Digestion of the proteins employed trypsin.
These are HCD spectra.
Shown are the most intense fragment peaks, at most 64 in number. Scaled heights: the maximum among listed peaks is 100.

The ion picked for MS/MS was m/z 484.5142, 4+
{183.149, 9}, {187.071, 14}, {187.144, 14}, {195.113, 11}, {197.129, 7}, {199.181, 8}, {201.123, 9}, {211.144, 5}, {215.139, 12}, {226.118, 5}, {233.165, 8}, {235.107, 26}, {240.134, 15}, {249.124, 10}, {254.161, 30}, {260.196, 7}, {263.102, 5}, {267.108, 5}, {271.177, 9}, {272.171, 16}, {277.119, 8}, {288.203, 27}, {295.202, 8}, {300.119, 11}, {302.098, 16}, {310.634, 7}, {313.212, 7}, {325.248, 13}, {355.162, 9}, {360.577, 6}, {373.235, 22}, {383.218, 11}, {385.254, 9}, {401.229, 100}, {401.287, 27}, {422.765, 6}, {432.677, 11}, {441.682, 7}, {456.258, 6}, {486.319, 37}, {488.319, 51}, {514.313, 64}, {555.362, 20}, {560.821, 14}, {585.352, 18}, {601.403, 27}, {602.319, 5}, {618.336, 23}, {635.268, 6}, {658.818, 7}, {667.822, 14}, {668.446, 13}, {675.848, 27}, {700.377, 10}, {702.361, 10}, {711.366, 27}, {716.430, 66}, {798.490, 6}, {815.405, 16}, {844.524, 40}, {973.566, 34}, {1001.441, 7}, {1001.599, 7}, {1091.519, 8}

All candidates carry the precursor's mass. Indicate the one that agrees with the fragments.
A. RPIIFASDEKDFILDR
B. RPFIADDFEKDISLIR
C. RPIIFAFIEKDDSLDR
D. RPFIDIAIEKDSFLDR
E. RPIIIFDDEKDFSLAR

B, RPFIADDFEKDISLIR. Ion matches (b and y): 1 for A, 20 for B, 1 for C, 4 for D and 1 for E.

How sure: almost certain
What each peak is: int AD 187.071, int IS 201.123, int DF-CO 235.107, int FE-CO 249.124, b2 254.161, int DF 263.102, y2-NH3 271.177, int FE 277.119, y2 288.203, int ADD 302.098, a3 373.235, b3-H2O 383.218, b3 401.229, y3 401.287, y7^2 422.765, a4 486.319, y4 488.319, b4 514.313, y9^2 560.821, b5 585.352, y5 601.403, y10^2 618.336, b11-H2O^2 658.818, b11^2 667.822, y11^2 675.848, b6 700.377, y12-H2O^2 702.361, y12^2 711.366, y6 716.430, b7 815.405, y7 844.524, y8 973.566, b9 1091.519